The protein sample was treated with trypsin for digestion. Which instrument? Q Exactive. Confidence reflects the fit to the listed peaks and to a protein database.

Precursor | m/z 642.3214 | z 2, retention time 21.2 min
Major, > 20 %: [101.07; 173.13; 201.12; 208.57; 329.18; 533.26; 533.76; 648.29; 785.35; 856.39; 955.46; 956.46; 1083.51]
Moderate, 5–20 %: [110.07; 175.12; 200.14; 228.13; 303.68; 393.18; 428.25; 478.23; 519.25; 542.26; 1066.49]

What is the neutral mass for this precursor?
(m/z − 1.00728) × 2 = 1282.628 Da.

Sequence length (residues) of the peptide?
The peptide has 11 residues.

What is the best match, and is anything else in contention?
1. SIQVAHEQSER, 0.99

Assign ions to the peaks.
856.39: y7 | 173.13: a2 | 785.35: y6 | 329.18: b3 | 955.46: y8 | 533.76: y9-NH3(2+) | 101.07: immonium Q | 648.29: y5 | 201.12: b2 | 1083.51: y9 | 533.26: y9-H2O(2+) | 393.18: y6(2+) | 519.25: y4 | 542.26: y9(2+) | 478.23: y8(2+) | 428.25: b4 | 228.13: int(QV) | 175.12: y1 | 200.14: int(QV-CO) | 110.07: immonium H | 1066.49: y9-NH3

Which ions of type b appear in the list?
b2, b3 and b4.

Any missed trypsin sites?
Missed cleavages: none.

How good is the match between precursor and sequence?
The m/z calculates to 642.3206, so the error is +1.3 ppm.

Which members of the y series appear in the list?
y1, y4, y5, y6, y7, y8 and y9.